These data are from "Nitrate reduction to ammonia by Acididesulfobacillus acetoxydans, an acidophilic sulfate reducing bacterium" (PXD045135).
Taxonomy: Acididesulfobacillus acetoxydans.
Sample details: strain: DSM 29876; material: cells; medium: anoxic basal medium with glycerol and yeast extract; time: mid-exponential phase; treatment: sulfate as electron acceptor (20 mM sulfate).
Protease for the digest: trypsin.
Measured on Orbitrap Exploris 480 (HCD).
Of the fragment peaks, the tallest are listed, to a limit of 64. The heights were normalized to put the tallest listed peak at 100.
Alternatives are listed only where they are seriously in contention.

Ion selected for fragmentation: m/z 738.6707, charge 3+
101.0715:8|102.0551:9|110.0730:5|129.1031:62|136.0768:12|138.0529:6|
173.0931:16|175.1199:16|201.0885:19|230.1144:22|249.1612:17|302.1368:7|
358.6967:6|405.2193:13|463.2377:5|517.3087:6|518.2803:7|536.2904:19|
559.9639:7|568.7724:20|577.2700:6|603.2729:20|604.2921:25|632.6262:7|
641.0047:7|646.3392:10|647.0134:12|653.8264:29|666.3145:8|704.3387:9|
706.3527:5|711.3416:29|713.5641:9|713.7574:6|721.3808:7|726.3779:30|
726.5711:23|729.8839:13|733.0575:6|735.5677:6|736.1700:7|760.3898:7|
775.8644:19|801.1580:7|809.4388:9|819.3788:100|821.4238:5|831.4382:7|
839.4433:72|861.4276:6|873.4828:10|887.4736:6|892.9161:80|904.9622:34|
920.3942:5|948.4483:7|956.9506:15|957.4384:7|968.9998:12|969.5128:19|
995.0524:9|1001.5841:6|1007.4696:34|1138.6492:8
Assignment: AETQFSEDVAPDDSRVYER
Posterior probability: 0.99
Precursor mass error: +1.4 ppm
Share of listed intensity explained: 47%
Cleavages seen: 11 of 18
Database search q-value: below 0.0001
Protein: HTH domain of SpoOJ/ParA/ParB/RepB protein (DEACI_0271, A0A8S0Y1M2)
Protein positions: 60-78
Residues the ladder does not order: A1-E2, P11-D13, S14-E18
Fragment ions: 101.0715 Q immonium, 102.0551 E immonium, 136.0768 Y immonium, 173.0931 a2, 175.1199 y1, 201.0885 b2, 230.1144 int TQ, 302.1368 b3, 405.2193 y6++, 568.7724 y9++, 577.2700 b5, 604.2921 y10++, 653.8264 y11++, 711.3416 y12++, 775.8644 y13++, 809.4388 y6, 819.3788 y14++, 892.9161 y15++, 956.9506 y16++, 1007.4696 y17++